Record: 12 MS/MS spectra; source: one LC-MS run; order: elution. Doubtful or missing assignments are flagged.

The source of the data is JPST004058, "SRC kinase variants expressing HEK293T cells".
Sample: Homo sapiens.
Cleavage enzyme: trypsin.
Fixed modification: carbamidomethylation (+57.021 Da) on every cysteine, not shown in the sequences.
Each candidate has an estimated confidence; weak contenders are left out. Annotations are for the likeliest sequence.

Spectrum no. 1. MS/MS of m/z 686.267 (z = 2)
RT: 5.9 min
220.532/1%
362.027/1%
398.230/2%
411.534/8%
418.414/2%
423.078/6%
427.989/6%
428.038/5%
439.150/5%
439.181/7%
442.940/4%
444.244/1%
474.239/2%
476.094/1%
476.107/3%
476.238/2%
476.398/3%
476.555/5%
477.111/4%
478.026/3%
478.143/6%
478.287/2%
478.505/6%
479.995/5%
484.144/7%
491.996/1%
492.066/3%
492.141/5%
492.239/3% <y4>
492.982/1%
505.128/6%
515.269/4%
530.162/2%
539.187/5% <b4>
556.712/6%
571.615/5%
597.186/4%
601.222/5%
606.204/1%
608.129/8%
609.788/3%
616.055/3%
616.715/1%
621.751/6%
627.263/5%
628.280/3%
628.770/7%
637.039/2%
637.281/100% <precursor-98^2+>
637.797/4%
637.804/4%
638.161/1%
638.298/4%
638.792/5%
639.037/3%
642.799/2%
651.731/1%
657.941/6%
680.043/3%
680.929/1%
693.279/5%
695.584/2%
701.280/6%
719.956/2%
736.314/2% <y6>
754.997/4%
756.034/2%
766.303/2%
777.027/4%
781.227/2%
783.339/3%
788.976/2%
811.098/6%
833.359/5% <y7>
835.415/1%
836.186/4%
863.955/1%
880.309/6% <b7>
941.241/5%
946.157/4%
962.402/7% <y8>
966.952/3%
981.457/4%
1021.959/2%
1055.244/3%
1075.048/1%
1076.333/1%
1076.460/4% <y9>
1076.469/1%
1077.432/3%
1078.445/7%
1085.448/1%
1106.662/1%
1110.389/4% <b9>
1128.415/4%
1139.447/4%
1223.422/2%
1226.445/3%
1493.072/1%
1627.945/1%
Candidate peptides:
1) S[Phospho]KNEPEDTEDK [0.98]
Calculated monoisotopic mass: 1370.5239 Da; Matched intensity: 30%; Residues whose order the peaks leave open: S1-K2, E6-D7, T8-E9, D10-K11

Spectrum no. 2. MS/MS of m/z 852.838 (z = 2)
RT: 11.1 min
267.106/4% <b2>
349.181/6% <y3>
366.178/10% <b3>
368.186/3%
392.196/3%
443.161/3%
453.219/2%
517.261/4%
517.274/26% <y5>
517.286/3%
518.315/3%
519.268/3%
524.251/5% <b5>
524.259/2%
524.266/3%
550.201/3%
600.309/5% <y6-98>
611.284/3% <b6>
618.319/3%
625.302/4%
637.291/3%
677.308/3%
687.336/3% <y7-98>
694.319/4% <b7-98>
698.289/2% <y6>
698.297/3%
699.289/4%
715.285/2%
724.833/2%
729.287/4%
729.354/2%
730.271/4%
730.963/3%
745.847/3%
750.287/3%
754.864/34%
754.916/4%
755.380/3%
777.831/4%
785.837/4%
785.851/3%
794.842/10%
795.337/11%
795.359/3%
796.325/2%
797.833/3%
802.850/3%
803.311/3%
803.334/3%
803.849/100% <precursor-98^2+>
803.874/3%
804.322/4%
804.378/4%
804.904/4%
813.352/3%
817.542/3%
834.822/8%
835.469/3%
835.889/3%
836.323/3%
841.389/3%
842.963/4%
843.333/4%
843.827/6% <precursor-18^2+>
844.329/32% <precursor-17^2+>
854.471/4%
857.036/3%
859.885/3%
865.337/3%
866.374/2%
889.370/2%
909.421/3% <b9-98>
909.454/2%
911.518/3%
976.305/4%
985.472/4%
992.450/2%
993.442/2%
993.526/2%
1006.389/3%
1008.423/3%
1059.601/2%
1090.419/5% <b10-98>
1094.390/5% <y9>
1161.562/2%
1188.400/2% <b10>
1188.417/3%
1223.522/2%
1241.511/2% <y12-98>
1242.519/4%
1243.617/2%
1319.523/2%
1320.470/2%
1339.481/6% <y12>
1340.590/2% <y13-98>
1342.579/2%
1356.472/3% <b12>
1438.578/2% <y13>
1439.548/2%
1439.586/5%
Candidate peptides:
1) HEVSAST[Phospho]QST[Phospho]PASSR [0.60]
2) HEVSASTQS[Phospho]T[Phospho]PASSR [0.35]
The doubt is over which residue is modified.

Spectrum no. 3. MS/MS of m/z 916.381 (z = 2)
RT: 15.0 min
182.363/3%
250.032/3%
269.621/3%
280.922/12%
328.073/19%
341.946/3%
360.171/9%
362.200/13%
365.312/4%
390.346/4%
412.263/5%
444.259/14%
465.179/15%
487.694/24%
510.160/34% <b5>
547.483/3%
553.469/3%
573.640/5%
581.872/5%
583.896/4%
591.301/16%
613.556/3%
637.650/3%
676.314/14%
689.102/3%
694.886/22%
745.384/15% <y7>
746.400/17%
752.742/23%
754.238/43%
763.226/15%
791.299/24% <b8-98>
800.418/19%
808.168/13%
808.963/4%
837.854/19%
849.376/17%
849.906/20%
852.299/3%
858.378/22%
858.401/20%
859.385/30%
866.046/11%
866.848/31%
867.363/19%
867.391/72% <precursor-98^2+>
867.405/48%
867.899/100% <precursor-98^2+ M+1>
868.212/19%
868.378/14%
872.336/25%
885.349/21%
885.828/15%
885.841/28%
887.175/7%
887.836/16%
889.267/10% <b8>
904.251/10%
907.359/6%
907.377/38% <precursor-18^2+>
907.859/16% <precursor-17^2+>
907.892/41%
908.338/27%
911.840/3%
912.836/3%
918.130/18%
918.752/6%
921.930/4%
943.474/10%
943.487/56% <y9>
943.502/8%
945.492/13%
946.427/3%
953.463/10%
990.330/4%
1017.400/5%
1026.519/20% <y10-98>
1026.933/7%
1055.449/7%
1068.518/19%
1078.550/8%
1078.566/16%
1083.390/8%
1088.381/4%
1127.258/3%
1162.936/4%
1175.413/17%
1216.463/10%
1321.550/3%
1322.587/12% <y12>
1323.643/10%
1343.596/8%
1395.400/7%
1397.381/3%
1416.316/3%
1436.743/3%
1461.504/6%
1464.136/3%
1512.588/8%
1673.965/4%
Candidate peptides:
1) S[Phospho]PGSTPTT[Phospho]PTSSQAPQK [0.80]
2) another sequence or form [0.20]

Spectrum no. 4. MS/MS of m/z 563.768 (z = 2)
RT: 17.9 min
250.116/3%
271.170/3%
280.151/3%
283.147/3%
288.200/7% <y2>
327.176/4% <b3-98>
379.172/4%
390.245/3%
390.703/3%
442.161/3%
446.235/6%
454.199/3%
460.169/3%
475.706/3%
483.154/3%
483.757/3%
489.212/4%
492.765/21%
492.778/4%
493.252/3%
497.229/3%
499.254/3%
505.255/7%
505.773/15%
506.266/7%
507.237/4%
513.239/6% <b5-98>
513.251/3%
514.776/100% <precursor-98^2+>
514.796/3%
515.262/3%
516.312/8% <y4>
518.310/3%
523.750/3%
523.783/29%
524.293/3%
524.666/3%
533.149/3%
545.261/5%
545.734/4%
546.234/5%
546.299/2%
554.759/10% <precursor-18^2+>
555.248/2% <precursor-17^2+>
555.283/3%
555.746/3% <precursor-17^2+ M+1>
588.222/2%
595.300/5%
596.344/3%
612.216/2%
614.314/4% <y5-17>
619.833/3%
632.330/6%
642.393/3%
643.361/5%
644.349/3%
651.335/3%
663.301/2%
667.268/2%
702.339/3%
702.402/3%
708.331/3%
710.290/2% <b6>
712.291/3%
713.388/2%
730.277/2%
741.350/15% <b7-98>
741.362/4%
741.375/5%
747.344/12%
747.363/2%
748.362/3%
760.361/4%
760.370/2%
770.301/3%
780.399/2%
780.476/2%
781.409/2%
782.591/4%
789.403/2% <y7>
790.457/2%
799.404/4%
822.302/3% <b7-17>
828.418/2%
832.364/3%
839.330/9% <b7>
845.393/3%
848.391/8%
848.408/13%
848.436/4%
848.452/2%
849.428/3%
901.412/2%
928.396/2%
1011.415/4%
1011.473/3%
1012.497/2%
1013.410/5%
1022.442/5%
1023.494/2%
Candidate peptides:
1) RT[Phospho]SADVEIR [0.70]
2) RTS[Phospho]ADVEIR [0.30]
The doubt is over which residue is modified.

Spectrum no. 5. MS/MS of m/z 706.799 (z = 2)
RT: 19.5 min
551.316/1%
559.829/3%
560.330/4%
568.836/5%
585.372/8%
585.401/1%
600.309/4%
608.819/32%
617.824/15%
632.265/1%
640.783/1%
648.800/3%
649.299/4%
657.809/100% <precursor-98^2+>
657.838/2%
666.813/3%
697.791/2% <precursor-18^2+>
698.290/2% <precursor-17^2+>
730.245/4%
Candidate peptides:
1) S[Phospho]QRSHGGPALS[Phospho]R [0.30]
2) SQRS[Phospho]HGGPALS[Phospho]R [0.20]
3) S[Phospho]QRS[Phospho]HGGPALSR [0.10]
4) another sequence or form [0.40]
The doubt is over which residue is modified.

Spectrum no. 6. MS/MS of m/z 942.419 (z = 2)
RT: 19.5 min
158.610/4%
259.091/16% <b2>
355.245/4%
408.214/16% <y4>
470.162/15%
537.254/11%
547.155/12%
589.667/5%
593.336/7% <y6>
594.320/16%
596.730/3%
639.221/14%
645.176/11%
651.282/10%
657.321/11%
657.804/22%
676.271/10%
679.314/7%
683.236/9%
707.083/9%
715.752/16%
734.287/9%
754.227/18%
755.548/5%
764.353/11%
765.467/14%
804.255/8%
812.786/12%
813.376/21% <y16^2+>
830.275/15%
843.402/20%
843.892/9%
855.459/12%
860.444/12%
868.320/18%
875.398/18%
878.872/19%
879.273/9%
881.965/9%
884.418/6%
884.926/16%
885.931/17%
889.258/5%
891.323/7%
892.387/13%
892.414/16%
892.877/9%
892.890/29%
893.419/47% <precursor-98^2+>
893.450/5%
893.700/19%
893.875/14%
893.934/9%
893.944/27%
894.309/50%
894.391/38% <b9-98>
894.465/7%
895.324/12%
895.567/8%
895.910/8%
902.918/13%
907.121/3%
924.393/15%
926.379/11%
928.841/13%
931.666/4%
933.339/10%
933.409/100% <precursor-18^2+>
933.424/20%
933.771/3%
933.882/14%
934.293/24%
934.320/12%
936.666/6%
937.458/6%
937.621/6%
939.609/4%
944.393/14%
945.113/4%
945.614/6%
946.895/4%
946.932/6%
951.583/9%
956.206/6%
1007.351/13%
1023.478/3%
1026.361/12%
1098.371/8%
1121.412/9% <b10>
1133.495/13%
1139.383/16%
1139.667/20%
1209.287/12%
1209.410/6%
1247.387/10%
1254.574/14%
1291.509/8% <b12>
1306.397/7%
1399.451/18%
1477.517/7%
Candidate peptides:
1) EEPVS[Phospho]SGPEEAVGKSSSK [0.40]
2) EEPVSS[Phospho]GPEEAVGKSSSK [0.40]
3) EEPVSSGPEEAVGKSSS[Phospho]K [0.05]
4) another sequence or form [0.15]
The doubt is over which residue is modified.

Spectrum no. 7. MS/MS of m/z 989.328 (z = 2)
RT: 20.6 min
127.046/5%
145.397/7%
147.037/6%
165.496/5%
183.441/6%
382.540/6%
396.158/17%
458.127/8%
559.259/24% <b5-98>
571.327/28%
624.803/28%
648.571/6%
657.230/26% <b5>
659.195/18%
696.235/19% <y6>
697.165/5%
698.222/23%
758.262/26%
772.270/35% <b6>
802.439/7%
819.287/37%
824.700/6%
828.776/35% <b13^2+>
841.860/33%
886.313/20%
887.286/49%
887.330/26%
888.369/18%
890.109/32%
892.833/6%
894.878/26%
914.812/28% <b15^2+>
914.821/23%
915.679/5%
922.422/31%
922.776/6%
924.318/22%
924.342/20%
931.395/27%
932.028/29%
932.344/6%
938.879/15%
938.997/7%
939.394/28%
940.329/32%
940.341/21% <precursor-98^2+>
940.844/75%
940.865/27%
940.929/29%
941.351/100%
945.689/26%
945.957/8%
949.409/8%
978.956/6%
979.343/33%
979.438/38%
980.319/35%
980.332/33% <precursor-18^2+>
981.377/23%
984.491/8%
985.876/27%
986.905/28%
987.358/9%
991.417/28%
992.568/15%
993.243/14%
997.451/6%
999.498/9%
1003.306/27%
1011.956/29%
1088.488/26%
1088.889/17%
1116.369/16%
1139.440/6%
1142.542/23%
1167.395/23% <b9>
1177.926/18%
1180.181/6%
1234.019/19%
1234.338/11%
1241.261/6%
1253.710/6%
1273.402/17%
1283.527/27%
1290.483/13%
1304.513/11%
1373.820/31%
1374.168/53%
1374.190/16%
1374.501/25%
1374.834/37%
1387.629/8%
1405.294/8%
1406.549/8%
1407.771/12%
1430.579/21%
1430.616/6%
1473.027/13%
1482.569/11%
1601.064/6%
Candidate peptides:
1) METKS[Phospho]DHEEDNMEDGM [0.65]
2) MET[Phospho]KSDHEEDNMEDGM [0.25]
The doubt is over which residue is modified.

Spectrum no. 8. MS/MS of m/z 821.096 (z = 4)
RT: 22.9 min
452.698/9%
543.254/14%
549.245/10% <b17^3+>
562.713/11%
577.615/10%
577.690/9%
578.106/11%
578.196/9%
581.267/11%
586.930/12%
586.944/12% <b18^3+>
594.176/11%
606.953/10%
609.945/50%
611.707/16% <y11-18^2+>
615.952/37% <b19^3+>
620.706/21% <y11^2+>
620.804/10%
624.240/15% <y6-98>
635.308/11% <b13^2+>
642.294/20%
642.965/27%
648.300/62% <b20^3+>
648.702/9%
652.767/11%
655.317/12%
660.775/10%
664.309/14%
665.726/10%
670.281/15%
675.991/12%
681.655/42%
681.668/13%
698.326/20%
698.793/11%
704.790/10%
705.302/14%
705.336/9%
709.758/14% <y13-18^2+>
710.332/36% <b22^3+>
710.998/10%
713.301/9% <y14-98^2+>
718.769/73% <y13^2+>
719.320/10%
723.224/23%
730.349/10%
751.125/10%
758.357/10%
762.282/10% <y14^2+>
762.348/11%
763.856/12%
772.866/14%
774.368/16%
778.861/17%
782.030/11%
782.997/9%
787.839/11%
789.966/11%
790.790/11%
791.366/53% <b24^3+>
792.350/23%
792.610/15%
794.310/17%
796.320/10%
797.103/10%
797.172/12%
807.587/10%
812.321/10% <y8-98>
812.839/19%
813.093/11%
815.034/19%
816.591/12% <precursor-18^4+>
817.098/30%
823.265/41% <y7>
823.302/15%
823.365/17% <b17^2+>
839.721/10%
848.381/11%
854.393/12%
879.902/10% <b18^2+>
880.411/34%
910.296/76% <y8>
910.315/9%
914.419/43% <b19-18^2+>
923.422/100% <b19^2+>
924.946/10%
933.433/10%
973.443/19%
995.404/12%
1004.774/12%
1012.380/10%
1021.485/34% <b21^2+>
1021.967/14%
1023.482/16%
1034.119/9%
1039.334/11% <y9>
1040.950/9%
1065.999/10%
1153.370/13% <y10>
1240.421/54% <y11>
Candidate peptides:
1) SPSPSSPAAVNHHSSSDISPVSNESTSS[Phospho]S[Phospho]PGK [0.45]
2) SPSPSSPAAVNHHSSSDISPVSNESTS[Phospho]SS[Phospho]PGK [0.30]
3) SPSPSSPAAVNHHSSSDISPVSNESTS[Phospho]S[Phospho]SPGK [0.10]
4) another sequence or form [0.15]
The doubt is over which residue is modified.

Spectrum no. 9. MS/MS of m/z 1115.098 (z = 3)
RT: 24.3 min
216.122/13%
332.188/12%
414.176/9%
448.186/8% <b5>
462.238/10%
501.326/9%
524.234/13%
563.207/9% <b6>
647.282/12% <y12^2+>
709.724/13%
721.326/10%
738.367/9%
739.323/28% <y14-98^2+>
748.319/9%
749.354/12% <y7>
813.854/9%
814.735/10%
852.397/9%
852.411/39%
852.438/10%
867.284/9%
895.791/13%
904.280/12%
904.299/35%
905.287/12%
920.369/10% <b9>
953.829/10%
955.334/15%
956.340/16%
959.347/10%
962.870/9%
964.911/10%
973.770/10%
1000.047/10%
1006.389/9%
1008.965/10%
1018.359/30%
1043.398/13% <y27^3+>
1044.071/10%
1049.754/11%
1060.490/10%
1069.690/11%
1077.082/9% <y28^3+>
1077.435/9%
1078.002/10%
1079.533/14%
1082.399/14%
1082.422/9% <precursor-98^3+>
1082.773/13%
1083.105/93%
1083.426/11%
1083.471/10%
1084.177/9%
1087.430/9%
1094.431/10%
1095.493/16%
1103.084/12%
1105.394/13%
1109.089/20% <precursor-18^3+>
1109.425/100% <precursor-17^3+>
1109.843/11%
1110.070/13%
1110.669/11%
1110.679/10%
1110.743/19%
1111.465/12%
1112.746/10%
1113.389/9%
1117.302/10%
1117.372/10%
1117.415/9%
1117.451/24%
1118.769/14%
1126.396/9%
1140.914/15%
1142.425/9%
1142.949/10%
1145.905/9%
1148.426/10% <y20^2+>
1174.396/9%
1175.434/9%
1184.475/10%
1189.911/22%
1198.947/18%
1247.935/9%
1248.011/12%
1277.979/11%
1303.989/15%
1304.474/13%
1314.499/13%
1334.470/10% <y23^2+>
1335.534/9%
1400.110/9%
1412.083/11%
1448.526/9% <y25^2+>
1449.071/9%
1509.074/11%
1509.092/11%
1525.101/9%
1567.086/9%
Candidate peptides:
1) GGTMTDLDEQEDESMET[Phospho]TGKDEDENSTGNK [0.40]
2) GGTMTDLDEQEDESMETT[Phospho]GKDEDENSTGNK [0.35]
3) GGTMTDLDEQEDES[Phospho]METTGKDEDENSTGNK [0.10]
4) another sequence or form [0.15]
The doubt is over which residue is modified.

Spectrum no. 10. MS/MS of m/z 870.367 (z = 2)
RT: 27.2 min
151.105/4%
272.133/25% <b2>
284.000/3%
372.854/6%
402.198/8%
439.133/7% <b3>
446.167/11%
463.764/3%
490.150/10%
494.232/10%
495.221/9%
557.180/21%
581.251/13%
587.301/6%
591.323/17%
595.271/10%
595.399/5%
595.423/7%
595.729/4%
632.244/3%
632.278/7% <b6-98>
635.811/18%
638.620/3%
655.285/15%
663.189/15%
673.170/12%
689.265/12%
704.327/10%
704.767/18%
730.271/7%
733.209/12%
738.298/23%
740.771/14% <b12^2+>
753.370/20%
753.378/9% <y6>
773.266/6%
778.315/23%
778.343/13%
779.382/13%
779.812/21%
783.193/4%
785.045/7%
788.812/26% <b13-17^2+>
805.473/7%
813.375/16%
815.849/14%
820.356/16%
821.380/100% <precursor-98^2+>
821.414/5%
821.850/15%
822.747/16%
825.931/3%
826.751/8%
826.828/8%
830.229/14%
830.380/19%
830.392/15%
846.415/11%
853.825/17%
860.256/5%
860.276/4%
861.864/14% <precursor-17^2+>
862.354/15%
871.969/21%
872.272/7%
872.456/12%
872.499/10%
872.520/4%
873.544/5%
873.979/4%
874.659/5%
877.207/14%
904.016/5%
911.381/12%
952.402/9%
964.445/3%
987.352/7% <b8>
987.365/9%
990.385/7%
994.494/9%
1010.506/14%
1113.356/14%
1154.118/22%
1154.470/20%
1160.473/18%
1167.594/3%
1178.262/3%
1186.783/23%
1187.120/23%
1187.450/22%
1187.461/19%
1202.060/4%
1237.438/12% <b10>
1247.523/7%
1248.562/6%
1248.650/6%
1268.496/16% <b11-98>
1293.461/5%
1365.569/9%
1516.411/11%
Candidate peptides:
1) RDS[Phospho]GSFEQYSENIK [0.70]
2) RDSGS[Phospho]FEQYSENIK [0.25]
The doubt is over which residue is modified.

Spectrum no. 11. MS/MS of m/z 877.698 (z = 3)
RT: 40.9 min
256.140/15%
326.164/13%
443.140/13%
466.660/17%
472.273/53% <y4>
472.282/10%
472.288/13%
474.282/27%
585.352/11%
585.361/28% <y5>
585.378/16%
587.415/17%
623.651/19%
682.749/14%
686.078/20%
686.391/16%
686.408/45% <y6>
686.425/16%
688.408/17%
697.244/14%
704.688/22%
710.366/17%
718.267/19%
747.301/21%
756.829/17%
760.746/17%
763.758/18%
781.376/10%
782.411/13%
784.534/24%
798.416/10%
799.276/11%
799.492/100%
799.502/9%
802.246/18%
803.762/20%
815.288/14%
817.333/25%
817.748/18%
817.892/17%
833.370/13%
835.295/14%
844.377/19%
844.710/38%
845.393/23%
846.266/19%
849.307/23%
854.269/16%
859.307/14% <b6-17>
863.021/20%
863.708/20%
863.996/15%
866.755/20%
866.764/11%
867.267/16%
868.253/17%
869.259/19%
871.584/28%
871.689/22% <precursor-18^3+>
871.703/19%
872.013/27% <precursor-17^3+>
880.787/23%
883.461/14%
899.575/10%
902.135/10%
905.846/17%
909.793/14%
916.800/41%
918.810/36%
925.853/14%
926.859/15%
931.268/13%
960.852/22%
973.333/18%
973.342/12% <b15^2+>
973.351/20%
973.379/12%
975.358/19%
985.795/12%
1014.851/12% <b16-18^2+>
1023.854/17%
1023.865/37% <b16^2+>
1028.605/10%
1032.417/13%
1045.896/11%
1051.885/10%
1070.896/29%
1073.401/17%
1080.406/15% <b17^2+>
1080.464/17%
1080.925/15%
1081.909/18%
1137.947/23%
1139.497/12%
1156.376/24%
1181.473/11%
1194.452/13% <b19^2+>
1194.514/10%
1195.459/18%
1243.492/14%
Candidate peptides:
1) EKKCS[Phospho]YT[Phospho]EDAQCIDGTIEVPK [0.25]
2) EKKCS[Phospho]Y[Phospho]TEDAQCIDGTIEVPK [0.20]
3) EKKCSY[Phospho]T[Phospho]EDAQCIDGTIEVPK [0.10]
4) another sequence or form [0.45]
The doubt is over which residue is modified.

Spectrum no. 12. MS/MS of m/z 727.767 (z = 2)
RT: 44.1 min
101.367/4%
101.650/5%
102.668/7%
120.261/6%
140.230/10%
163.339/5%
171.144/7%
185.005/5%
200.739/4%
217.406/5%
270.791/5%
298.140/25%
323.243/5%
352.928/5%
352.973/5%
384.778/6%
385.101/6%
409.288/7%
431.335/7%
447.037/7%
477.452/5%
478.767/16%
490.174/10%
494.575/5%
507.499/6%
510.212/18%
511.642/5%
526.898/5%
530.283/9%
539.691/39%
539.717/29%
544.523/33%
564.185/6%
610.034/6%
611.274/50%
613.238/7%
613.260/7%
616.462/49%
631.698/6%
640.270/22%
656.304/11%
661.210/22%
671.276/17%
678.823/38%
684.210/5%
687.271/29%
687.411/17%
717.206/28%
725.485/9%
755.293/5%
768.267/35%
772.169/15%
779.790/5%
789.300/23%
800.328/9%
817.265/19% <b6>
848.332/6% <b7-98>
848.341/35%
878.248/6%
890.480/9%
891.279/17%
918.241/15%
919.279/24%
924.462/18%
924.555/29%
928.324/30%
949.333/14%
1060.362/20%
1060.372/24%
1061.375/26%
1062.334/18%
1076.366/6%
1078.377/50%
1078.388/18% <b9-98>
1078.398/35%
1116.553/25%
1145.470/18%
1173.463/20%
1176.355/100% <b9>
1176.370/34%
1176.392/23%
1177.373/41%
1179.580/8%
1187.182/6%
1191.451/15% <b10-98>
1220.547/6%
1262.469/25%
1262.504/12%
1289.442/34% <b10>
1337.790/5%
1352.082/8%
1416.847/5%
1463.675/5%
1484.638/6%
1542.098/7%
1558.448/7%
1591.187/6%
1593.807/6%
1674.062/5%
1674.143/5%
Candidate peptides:
1) YLEES[Phospho]DEDDLF [0.85]
2) another sequence or form [0.15]
Calculated monoisotopic mass: 1453.5174 Da; Matched intensity: 12%; Residues whose order the peaks leave open: Y1-D6, E7-D9